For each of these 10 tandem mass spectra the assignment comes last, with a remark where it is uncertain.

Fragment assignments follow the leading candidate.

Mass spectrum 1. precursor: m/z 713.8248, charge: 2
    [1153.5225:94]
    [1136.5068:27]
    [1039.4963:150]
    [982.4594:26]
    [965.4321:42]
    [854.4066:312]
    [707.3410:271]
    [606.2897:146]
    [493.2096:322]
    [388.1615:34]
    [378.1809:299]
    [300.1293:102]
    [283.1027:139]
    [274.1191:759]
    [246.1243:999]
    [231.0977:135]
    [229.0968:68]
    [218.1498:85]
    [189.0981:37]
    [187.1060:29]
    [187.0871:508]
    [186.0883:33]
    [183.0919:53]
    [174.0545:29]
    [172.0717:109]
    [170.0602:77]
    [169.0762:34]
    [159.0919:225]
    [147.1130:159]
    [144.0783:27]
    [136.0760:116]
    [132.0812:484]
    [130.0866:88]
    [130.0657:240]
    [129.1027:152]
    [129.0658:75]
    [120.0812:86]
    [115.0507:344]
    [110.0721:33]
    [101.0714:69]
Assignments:
m/z 101.0714: Q immonium
m/z 120.0812: F immonium
m/z 129.1027: y1-18
m/z 130.0866: y1-17
m/z 144.0783: internal NG-28
m/z 147.1130: y1
m/z 159.0919: W immonium
m/z 172.0717: internal NG
m/z 186.0883: internal GQ
m/z 218.1498: y2
m/z 246.1243: a2
m/z 274.1191: b2
m/z 300.1293: internal NGQ
m/z 378.1809: y3
m/z 388.1615: b3
m/z 493.2096: y4
m/z 606.2897: y5
m/z 707.3410: y6
m/z 854.4066: y7
m/z 965.4321: y8-17
m/z 982.4594: y8
m/z 1039.4963: y9
m/z 1136.5068: y10-17
m/z 1153.5225: y10
What it could be:
#1 SWNGQFTIDC(cam)AK, 99%
Chemical formula: C62H91N17O20S | Monoisotopic mass: 1425.6347 Da | Share of listed intensity explained: 66% | Taxon: Sordaria macrospora

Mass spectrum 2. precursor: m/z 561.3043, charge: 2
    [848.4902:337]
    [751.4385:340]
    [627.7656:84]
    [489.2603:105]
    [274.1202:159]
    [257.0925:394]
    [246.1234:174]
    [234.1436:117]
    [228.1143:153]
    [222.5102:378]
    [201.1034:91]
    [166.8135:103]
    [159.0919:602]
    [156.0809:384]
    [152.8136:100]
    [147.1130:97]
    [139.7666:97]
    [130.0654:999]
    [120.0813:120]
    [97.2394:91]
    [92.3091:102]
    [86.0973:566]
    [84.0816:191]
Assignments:
m/z 84.0816: K-17 immonium
m/z 86.0973: L/I immonium
m/z 120.0813: F immonium
m/z 147.1130: y1
m/z 159.0919: W immonium
m/z 234.1436: y2
m/z 246.1234: a2
m/z 274.1202: b2
m/z 751.4385: y7
m/z 848.4902: y8
What it could be:
#1 WSPGFSLLSK, 90%
Chemical formula: C54H80N12O14 | Monoisotopic mass: 1120.5917 Da | Share of listed intensity explained: 47% | Taxon: Sordaria macrospora

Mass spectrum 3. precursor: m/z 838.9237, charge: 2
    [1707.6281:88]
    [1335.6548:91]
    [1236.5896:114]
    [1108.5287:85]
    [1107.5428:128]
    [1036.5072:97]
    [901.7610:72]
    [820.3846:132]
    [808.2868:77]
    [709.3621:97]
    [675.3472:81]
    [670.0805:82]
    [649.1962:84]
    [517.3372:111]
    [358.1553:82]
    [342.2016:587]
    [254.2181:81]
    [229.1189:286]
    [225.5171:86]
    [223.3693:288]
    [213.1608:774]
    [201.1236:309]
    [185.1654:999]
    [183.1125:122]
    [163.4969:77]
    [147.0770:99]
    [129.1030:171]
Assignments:
m/z 129.1030: y1-18
m/z 185.1654: a2
m/z 201.1236: internal VE-28
m/z 213.1608: b2
m/z 229.1189: internal VE
m/z 342.2016: b3
m/z 517.3372: y4
m/z 1036.5072: y9
m/z 1107.5428: y10
m/z 1236.5896: y11
m/z 1335.6548: y12
What it could be:
#1 LVEVEASGEMDELKK, 90%
Chemical formula: C71H121N17O27S | Monoisotopic mass: 1675.8339 Da | Share of listed intensity explained: 69% | Taxon: Sordaria macrospora

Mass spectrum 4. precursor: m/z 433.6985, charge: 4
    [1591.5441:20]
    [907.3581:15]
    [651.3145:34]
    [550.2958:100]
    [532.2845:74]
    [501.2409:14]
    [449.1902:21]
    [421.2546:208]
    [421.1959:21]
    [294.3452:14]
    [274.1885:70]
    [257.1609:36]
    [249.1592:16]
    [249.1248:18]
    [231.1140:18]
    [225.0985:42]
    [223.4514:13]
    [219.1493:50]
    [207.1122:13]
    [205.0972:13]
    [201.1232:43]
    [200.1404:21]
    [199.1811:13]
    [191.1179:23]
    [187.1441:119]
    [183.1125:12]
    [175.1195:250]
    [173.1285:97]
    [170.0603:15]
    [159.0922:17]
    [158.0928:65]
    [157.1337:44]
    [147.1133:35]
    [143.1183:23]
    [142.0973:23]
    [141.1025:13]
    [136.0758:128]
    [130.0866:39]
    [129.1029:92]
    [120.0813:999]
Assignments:
m/z 120.0813: F immonium
m/z 158.0928: y1-17
m/z 175.1195: y1
m/z 225.0985: b2
m/z 257.1609: y2-17
m/z 274.1885: y2
m/z 421.1959: a4
m/z 421.2546: y3
m/z 449.1902: b4
m/z 532.2845: y4-18
m/z 550.2958: y4
m/z 907.3581: b8
What it could be:
#1 HSSHLDDDQFEFVR, 99%
Chemical formula: C75H106N22O26 | Monoisotopic mass: 1730.7649 Da | Share of listed intensity explained: 66% | Taxon: Sordaria macrospora

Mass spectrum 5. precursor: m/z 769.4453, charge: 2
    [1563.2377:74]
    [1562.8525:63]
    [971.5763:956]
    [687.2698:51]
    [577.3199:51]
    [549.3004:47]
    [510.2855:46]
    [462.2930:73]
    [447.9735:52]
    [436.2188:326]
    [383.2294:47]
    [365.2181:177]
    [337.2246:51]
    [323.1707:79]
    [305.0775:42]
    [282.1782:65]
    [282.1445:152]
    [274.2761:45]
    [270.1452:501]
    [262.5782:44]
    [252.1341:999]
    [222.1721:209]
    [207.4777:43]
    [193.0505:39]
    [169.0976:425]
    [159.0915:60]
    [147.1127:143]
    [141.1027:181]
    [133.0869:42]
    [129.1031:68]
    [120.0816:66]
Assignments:
m/z 129.1031: y1-18
m/z 147.1127: y1
m/z 252.1341: internal PAT-18
m/z 270.1452: internal PAT
m/z 282.1445: b3
m/z 383.2294: internal PATL
m/z 436.2188: b5-18
m/z 462.2930: y4
m/z 549.3004: b6-18
m/z 577.3199: y5
m/z 971.5763: y9
What it could be:
#1 (ac)-AAPATLPALLDTLTK, 90%
Chemical formula: C70H120N16O22 | Monoisotopic mass: 1536.8763 Da | Share of listed intensity explained: 64% | Taxon: Sordaria macrospora

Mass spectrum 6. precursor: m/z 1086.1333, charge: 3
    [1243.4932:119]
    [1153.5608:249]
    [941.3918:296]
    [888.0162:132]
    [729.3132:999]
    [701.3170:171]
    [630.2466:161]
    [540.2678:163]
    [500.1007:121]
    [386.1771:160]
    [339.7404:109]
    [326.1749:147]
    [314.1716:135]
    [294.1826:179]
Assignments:
m/z 294.1826: y2
m/z 386.1771: b4
m/z 540.2678: internal PDLVD
m/z 630.2466: b6
m/z 701.3170: a7
m/z 729.3132: b7
m/z 941.3918: b9
What it could be:
#1 RGGDDEVPDLVDTGAEGEGSGPSDDWYDAFK, 60%
#2 anything else, 40%

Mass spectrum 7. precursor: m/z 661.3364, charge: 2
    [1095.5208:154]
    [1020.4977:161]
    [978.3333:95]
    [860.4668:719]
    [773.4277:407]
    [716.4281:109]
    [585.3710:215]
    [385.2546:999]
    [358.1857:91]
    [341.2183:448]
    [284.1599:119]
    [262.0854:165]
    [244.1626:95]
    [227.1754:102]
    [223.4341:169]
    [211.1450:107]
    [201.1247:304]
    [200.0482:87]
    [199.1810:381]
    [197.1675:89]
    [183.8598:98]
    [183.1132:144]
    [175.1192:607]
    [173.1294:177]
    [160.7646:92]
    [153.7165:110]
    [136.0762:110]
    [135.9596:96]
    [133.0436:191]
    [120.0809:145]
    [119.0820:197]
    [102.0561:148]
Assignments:
m/z 133.0436: C(cam) immonium
m/z 173.1294: a2
m/z 175.1192: y1
m/z 183.1132: b2-18
m/z 201.1247: b2
m/z 211.1450: internal IP
m/z 262.0854: internal TC(cam)
m/z 284.1599: b3-18
m/z 385.2546: y3
m/z 585.3710: y5
m/z 773.4277: y7
m/z 860.4668: y8
m/z 1020.4977: y9
What it could be:
#1 ISTC(cam)SGMSIPIR, 99%
Chemical formula: C54H96N16O18S2 | Monoisotopic mass: 1320.6530 Da | Share of listed intensity explained: 60% | Taxon: Sordaria macrospora

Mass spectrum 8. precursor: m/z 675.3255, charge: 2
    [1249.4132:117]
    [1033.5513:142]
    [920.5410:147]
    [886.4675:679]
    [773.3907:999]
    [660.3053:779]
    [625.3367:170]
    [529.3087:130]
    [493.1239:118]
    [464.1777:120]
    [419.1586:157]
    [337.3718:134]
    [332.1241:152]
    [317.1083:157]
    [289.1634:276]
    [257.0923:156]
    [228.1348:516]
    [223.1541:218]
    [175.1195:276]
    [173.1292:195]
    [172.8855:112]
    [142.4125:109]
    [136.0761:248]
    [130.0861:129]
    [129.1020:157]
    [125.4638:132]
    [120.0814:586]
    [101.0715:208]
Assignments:
m/z 101.0715: Q immonium
m/z 120.0814: F immonium
m/z 175.1195: y1
m/z 228.1348: internal LN
m/z 289.1634: y2
m/z 317.1083: b4
m/z 464.1777: b5
m/z 660.3053: y5
m/z 773.3907: y6
m/z 886.4675: y7
m/z 1033.5513: y8
What it could be:
#1 GGDSFLLNQENR, 99%
Chemical formula: C56H88N18O21 | Monoisotopic mass: 1348.6371 Da | Share of listed intensity explained: 65% | Taxon: Sordaria macrospora

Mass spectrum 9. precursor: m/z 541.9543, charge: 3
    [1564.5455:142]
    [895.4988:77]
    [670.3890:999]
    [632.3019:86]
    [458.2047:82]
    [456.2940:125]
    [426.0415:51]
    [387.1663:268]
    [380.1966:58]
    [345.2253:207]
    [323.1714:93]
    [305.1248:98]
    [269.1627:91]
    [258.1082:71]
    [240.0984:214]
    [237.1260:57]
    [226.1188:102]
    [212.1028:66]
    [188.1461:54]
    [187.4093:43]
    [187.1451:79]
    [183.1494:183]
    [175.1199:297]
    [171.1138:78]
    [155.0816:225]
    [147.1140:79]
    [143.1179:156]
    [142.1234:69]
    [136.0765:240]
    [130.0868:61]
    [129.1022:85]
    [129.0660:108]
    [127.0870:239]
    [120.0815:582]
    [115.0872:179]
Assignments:
m/z 120.0815: F immonium
m/z 127.0870: internal GP-28
m/z 143.1179: internal AV-28
m/z 155.0816: internal GP
m/z 171.1138: internal AV
m/z 175.1199: y1
m/z 226.1188: internal PQ
m/z 240.0984: b2-18
m/z 258.1082: b2
m/z 323.1714: internal PPQ
m/z 345.2253: y3
m/z 387.1663: b3-18
m/z 458.2047: b4-18
m/z 632.3019: b6
m/z 670.3890: y6
m/z 895.4988: y8
What it could be:
#1 EQFAVGPPQPIDAVR, 90%
Chemical formula: C73H114N20O22 | Monoisotopic mass: 1622.8417 Da | Share of listed intensity explained: 67% | Taxon: Sordaria macrospora

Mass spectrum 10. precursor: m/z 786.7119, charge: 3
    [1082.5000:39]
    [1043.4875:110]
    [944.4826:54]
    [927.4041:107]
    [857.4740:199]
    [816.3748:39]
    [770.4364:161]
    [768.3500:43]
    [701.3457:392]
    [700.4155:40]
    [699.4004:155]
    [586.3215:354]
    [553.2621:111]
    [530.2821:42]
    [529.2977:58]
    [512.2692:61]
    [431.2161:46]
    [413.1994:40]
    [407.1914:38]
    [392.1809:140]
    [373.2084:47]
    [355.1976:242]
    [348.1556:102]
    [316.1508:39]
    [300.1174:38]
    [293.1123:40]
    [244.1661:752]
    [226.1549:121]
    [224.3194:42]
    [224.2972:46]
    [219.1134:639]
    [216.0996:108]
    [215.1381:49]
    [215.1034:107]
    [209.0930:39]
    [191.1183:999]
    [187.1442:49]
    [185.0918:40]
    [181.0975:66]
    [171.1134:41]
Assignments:
m/z 171.1134: internal LG
m/z 191.1183: a2
m/z 216.0996: internal QS
m/z 219.1134: b2
m/z 226.1549: y2-18
m/z 244.1661: y2
m/z 348.1556: b3
m/z 355.1976: y3-18
m/z 373.2084: y3
m/z 512.2692: y5-17
m/z 529.2977: y5
m/z 553.2621: internal PPTEQ
m/z 586.3215: y6
m/z 699.4004: y7
m/z 770.4364: y8
m/z 857.4740: y9
What it could be:
#1 AFEPPTEQSQANNSSALGGVEPK, 90%
Chemical formula: C100H156N28O38 | Monoisotopic mass: 2357.1135 Da | Share of listed intensity explained: 71% | Taxon: Sordaria macrospora

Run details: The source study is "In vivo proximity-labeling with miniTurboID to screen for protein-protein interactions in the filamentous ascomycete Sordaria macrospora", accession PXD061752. The sample is from Sordaria macrospora. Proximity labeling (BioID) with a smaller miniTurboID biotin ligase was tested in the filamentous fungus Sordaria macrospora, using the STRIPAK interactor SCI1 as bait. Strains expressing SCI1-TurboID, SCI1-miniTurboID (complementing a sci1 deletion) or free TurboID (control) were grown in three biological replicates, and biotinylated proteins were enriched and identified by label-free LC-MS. Mycelium grown 3 days in BMM, biotin pulse; lysis, Strep-Tactin affinity capture of biotinylated proteins, SDS-PAGE, in-gel trypsin digestion, C18 StageTips; nanoLC C18 on Q Exactive HF, data-dependent top10 HCD; MaxQuant LFQ. The sample was digested using trypsin. MS used: Q Exactive HF. Note that fragments of known charge are reported as if singly charged.